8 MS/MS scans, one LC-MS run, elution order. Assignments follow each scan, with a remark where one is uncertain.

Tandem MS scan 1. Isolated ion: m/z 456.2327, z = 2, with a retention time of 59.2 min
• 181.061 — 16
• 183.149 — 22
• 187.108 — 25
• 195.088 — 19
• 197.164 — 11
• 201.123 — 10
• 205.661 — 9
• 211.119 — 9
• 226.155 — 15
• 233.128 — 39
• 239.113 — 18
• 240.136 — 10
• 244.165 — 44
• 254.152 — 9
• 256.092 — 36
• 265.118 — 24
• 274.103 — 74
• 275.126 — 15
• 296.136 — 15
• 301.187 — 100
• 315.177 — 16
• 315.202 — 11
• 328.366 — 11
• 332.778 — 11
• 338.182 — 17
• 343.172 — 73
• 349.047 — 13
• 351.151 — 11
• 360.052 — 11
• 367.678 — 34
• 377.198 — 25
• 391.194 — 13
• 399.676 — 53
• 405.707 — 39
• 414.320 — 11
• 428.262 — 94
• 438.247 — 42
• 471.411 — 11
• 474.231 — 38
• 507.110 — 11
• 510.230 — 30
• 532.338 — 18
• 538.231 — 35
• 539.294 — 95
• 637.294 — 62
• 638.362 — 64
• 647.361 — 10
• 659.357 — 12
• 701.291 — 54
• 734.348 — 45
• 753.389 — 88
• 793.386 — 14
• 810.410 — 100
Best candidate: no confident match

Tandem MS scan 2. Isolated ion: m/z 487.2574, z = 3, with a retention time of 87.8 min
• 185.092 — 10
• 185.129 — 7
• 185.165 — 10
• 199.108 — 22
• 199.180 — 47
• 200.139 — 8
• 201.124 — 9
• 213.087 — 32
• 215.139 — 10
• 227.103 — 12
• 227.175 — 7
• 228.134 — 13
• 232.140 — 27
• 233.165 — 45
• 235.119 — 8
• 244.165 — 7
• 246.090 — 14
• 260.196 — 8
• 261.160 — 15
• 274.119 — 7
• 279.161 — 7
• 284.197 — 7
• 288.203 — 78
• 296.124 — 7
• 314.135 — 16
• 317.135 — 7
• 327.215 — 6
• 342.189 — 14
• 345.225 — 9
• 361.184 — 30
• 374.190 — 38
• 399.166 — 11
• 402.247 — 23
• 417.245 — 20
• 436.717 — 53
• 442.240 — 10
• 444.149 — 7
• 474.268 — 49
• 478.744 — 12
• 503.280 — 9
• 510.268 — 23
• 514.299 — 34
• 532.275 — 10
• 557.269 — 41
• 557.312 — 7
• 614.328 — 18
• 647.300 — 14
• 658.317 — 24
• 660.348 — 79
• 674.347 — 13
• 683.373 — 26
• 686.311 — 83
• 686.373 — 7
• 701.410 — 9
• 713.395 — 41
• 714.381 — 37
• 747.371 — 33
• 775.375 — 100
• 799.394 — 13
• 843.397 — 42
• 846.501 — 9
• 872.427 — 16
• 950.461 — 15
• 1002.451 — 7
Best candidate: unidentified
Some peaks fit a peptide that may have been co-isolated: TPDWLEGR/2 at m/z 487.24, with 199.108 b2, 232.140 y2, 314.135 b3, 361.184 y3, 474.268 y4, 660.348 y5, 775.375 y6, 872.427 y7

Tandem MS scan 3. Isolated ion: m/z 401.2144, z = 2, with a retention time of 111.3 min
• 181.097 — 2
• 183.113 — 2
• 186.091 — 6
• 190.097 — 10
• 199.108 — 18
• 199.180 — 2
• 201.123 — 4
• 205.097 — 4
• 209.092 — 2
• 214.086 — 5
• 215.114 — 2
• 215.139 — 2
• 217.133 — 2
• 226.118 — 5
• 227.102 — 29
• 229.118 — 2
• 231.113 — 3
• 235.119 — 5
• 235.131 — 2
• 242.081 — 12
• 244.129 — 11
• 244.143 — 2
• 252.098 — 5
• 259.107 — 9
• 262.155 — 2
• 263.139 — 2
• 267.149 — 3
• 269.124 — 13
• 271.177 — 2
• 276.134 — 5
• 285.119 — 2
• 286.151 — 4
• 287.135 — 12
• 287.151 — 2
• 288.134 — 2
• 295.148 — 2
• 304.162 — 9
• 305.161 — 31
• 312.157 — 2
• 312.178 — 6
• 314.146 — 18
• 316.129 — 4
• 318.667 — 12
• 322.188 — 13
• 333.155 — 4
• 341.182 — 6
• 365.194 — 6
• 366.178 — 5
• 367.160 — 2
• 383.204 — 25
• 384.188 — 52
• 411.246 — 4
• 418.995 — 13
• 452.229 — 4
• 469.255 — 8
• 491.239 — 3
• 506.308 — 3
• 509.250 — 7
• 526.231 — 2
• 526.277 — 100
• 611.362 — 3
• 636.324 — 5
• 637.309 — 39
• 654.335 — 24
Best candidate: unknown

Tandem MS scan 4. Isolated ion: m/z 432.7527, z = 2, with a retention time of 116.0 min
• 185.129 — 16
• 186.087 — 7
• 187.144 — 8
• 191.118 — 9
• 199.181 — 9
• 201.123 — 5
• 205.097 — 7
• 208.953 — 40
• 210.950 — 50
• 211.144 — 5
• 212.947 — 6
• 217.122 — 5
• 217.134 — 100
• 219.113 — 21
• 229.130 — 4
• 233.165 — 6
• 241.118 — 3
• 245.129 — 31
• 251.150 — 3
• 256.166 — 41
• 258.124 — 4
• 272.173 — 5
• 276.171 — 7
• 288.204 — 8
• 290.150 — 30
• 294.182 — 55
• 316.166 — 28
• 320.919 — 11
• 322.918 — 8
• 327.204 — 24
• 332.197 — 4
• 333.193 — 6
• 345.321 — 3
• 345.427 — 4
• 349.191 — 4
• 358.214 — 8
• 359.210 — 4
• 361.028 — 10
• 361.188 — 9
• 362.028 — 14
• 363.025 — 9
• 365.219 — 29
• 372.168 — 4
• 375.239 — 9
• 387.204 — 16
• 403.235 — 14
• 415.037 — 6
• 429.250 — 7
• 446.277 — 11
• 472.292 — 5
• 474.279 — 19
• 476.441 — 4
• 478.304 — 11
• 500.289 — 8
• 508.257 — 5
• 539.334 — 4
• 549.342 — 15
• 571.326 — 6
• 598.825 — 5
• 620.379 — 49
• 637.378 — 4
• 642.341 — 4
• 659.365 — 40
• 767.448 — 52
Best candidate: no peptide assigned

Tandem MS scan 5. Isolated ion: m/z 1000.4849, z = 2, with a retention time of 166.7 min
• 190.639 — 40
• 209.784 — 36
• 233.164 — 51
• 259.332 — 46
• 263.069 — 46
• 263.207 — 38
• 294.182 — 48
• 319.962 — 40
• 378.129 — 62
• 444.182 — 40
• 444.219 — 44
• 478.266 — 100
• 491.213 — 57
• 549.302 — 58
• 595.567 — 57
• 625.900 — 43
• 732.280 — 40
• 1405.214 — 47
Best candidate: unassigned

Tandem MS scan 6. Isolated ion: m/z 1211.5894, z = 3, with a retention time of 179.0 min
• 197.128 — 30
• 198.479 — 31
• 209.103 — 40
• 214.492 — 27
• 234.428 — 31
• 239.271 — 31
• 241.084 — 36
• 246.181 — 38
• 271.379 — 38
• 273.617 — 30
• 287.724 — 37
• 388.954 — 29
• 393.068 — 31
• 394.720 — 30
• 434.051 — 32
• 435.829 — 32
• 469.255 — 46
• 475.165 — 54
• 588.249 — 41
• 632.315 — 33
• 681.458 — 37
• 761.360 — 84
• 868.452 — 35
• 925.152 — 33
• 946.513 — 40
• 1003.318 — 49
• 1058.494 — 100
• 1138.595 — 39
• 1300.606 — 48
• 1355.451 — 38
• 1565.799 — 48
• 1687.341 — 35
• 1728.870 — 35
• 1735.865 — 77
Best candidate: none found

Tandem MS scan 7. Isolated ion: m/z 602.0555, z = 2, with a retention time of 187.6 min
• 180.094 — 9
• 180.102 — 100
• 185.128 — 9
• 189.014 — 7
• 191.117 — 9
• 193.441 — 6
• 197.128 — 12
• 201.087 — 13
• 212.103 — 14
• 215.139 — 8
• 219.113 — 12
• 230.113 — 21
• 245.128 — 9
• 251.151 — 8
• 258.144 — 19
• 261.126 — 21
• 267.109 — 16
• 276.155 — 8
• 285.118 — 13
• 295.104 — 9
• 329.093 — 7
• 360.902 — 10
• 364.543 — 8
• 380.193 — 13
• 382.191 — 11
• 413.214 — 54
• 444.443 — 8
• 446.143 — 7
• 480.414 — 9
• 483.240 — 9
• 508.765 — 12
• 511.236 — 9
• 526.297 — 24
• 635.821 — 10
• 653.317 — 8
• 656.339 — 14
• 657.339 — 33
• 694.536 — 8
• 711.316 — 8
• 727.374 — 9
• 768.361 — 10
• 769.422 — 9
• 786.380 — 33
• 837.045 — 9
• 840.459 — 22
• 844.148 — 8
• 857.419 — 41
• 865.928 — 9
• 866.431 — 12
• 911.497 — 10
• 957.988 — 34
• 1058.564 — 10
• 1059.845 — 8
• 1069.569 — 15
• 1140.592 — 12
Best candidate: unassigned
Some peaks fit a peptide that may have been co-isolated: IM[Oxidation]TQALADRLAEAFAEMLHEK/4 at m/z 601.81, with 261.126 b2, 276.155 y2, 413.214 y3, 526.297 y4, 657.339 y5, 786.380 y6, 857.419 y7

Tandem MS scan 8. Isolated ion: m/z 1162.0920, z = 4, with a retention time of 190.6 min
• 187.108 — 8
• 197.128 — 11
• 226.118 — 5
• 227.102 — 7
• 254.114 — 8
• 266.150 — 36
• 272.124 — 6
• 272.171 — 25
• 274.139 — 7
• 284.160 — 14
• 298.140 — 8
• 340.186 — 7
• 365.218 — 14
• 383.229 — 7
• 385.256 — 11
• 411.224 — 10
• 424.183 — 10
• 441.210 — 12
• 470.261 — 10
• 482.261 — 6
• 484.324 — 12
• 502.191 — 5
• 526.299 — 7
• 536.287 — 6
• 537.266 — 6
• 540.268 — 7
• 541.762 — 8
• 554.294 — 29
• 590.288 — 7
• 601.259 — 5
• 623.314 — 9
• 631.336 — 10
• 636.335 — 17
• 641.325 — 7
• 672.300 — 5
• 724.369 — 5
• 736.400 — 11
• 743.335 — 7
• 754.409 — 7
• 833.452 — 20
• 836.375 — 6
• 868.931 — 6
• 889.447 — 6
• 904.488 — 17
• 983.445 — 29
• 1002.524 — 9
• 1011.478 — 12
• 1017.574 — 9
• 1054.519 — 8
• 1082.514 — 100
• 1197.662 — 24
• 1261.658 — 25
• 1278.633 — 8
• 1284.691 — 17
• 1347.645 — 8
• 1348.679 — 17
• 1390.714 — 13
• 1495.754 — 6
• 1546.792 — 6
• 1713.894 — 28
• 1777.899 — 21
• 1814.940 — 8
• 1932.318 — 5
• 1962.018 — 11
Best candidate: no confident match

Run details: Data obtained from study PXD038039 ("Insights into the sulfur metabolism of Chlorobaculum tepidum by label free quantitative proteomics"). The sample derives from Chlorobaculum tepidum TLS. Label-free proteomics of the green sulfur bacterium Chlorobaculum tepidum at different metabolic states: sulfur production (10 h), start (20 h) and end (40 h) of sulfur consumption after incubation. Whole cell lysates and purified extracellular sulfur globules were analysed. Sample details: material: whole cell lysate; time: 40 hours post incubation. The proteins underwent trypsin digestion. Tandem mass spectra were obtained by HCD.